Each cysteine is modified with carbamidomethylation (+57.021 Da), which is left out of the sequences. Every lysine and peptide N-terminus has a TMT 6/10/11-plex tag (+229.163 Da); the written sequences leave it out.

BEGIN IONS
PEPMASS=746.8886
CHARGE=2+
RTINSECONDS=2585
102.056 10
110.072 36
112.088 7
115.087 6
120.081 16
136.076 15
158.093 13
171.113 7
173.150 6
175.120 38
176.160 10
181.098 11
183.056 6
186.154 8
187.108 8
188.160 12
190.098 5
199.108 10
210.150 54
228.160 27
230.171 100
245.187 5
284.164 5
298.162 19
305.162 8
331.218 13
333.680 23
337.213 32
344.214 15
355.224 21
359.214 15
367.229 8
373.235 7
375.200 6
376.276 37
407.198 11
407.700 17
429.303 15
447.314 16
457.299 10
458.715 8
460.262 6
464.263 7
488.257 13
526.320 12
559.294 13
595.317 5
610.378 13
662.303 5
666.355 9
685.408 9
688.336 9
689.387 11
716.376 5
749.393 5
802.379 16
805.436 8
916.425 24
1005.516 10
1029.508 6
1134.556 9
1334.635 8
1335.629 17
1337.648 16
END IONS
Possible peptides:
  EEAENNLAAFR [99%]
Chemical formula: C61[13C]4H102N17[15N]O22 | Monoisotopic mass: 1491.7521 Da | Mass error: +7.1 ppm | Explained intensity: 37% | Backbone bonds with an ion: 8 of 10 | Source protein: Desmin (Des, P31001) | Location: 201-211 | Species: Mus musculus
Ions assigned: 230.17 cleaved tag, 175.12 y1+, 916.43 b6+, 802.38 b5+, 120.08 immonium F, 359.21 b1+, 559.29 b3+, 158.09 y1-NH3+, 331.22 a1+, 488.26 b2+, 1005.52 y9+, 102.06 immonium E, 688.34 b4+, 1134.56 y10+, 805.44 y7+, 305.16 y2-NH3+, 112.09 immonium R-NH3, 464.26 y4+, 460.26 a2+, 1029.51 b7+

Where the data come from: Source organism: Mus musculus. Conditions of this sample: material: skeletal muscle. The sample was digested using trypsin. Instrument | Q Exactive HF.